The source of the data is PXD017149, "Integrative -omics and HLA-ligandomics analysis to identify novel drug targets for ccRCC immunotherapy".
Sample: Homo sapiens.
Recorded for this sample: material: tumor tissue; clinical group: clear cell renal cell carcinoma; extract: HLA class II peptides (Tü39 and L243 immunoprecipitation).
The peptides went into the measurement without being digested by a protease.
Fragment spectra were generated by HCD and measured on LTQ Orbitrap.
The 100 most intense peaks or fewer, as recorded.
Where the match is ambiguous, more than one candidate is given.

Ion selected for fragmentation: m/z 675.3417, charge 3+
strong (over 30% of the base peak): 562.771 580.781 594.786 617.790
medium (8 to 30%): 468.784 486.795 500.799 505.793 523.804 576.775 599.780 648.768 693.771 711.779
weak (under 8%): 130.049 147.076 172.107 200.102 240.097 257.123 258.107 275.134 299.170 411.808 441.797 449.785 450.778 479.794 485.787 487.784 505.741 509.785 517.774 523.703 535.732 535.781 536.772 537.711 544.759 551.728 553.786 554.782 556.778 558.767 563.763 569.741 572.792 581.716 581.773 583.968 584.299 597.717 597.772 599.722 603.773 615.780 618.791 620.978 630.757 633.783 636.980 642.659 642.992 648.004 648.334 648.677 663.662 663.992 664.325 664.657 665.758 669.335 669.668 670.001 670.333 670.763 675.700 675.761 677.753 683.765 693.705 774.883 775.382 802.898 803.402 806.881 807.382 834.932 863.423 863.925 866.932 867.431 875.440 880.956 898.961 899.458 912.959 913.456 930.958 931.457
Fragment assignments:
m/z 147.08: y1 +Q
m/z 275.13: y2 +Q
m/z 806.88: y12²⁺
m/z 863.42: y13²⁺ +L
m/z 912.96: y14²⁺ +V
m/z 200.10: b2 +QA
m/z 299.17: b3 +V
m/z 875.44: b14²⁺
m/z 130.05: y1-NH3
m/z 257.12: y2-H2O
m/z 258.11: y2-NH3
m/z 774.88: y12-CH4SO²⁺
m/z 880.96: y14-CH4SO²⁺
m/z 802.90: b13-NH3²⁺
m/z 866.93: b14-NH3²⁺
m/z 930.96: b15-NH3²⁺
m/z 172.11: a2
m/z 669.34: precursor-H2O³⁺
m/z 669.67: precursor-NH3³⁺
m/z 670.00: precursor-NH3³⁺ isotope
m/z 670.33: precursor-NH3³⁺ 2nd isotope
m/z 775.38: y12-CH4SO²⁺ isotope
m/z 803.40: b13-NH3²⁺ isotope
m/z 807.38: y12²⁺ isotope
m/z 863.93: y13²⁺ isotope
m/z 867.43: b14-NH3²⁺ isotope
m/z 913.46: y14²⁺ isotope
m/z 931.46: b15-NH3²⁺ isotope
Possible identities:
1. QAVLHM[Oxidation]EQRKQQQQQQ [90%]
Mods: oxidation on M6; Theoretical neutral mass: 2023.0018 Da; Precursor error: +0.7 ppm; Matched intensity: 14%; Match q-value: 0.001; Protein match: Nucleobindin-1 (NUCB1, Q02818); Position in protein: 391-406; Precursor neutral mass: 2023.003 Da; Stretches of unproven order: Q1-A2, H5-Q14